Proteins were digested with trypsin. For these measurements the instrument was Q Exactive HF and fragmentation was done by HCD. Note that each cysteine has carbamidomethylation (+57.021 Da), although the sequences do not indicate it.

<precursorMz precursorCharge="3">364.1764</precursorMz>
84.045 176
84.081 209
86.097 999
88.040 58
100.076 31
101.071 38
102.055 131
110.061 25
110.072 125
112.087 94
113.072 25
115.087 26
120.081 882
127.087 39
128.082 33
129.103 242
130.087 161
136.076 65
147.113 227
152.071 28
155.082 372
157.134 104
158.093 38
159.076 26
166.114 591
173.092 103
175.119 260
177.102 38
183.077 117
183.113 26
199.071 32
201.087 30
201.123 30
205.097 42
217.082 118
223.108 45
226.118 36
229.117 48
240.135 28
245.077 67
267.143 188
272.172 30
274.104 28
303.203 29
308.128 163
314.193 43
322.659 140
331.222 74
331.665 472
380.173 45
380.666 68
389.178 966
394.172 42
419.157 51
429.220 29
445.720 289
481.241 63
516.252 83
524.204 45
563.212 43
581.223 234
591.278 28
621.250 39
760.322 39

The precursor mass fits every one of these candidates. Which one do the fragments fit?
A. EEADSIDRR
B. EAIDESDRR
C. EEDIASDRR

EAIDESDRR, option B. Count the b and y ions that match: 4 for A, 9 for B and 5 for C.

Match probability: 0.99
Fragment annotation: 84.045 [E-H2O immonium], 86.097 [L/I immonium], 88.040 [D immonium], 102.055 [a1], 112.087 [R-NH3 immonium], 158.093 [y1-NH3], 166.114 [y2²⁺], 173.092 [a2], 175.119 [y1], 183.077 [b2-H2O], 199.071 [int ES-H2O], 201.087 [b2], 201.123 [int ID-CO], 217.082 [int ES], 229.117 [int ID], 245.077 [int DE], 267.143 [y4²⁺], 314.193 [y2-NH3], 322.659 [y5-H2O²⁺], 331.222 [y2], 331.665 [y5²⁺], 380.173 [y6-H2O²⁺], 380.666 [y6-NH3²⁺], 389.178 [y6²⁺], 429.220 [y3-NH3], 445.720 [y7²⁺], 481.241 [y8²⁺], 516.252 [y4-NH3], 760.322 [y6-NH3]